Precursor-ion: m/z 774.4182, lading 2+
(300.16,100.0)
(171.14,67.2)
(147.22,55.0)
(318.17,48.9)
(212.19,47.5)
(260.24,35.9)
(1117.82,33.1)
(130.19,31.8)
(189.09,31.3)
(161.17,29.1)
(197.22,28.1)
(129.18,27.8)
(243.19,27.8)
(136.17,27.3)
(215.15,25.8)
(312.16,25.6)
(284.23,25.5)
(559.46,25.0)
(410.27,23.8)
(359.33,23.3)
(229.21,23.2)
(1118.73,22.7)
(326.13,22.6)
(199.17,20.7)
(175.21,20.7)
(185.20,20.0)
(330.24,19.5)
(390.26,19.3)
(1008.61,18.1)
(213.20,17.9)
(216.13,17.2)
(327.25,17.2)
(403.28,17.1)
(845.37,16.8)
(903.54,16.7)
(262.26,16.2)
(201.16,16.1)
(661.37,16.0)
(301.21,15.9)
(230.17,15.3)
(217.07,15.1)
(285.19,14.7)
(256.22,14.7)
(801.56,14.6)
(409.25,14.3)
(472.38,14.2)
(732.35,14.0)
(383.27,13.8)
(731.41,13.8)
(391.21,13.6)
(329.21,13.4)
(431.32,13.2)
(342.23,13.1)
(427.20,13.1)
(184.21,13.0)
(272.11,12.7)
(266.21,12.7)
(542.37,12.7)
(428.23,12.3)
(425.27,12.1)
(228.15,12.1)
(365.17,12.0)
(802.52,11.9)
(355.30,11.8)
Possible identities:
- TSEISTQNQSLVLK: 99%
Mods: none
Mass error: +1.0 ppm
Intensity explained: 44%
Cleavages seen: 9 of 13
Measured neutral mass: 1546.822 Da
Order taken from the database: T1-S2, S5-Q7, N8-Q9
Annotation:
m/z 129.18: y1-18
m/z 130.19: y1-17
m/z 147.22: y1
m/z 161.17: a2
m/z 171.14: b2-18
m/z 189.09: b2
m/z 243.19: y2-17
m/z 260.24: y2
m/z 300.16: b3-18
m/z 318.17: b3
m/z 359.33: y3
m/z 403.28: a4
m/z 431.32: b4
m/z 472.38: y4
m/z 542.37: y5-17
m/z 559.46: y5
m/z 801.56: y7
m/z 1117.82: y10
m/z 1118.73: y10 13C

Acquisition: Sample organism: Apis mellifera. Sample details: material: hemocytes; extract: cell-surface tryptic shaving peptides. Peptides were generated by digestion with trypsin. Mass spectrometer: Orbitrap Exploris 240. Fragmentation method: HCD. Low-resolution MS/MS; allow 0.5 m/z on fragment masses.